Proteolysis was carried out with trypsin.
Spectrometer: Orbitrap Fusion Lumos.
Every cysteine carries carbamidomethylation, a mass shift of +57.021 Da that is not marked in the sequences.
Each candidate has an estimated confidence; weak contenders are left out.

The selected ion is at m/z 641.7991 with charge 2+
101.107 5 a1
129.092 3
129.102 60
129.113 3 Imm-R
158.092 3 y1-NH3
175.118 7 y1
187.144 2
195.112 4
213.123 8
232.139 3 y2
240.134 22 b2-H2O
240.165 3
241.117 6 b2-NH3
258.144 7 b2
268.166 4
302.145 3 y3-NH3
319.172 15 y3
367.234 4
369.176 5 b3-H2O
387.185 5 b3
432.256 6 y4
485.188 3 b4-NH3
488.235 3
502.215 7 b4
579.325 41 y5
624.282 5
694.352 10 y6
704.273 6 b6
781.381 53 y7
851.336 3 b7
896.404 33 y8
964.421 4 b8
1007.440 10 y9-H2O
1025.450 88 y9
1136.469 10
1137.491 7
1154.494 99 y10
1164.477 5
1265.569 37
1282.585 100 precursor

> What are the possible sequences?
KEEDSDFISGR - very high

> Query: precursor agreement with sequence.
theoretical_mz=641.7991; error=0.0 ppm.